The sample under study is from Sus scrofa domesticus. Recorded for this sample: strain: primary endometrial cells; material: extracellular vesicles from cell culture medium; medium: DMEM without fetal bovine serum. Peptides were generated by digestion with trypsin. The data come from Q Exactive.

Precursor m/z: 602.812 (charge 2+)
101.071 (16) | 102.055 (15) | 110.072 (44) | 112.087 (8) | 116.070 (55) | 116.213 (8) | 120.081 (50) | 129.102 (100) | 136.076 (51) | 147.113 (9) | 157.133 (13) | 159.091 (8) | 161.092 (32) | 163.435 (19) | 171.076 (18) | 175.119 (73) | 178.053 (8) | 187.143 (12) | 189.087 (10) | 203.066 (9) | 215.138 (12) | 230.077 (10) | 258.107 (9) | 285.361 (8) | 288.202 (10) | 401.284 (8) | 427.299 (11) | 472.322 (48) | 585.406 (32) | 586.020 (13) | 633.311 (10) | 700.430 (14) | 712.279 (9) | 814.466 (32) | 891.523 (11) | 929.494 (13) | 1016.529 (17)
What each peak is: immonium R-NH3 (112.087), a2+ (161.092), b2-H2O+ (171.076), y1+ (175.119), b2+ (189.087), b3-H2O+ (258.107), y2+ (288.202), y3+ (401.284), y4+ (472.322), y5+ (585.406), y6+ (700.430), y7+ (814.466), y8+ (929.494), y9+ (1016.529)
Rank 1: STSDNDIALLR
P(correct): 0.99
Monoisotopic mass: 1203.6095 Da
Backbone bonds with an ion: 9 of 10
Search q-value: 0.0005
Order taken from the database: S1-T2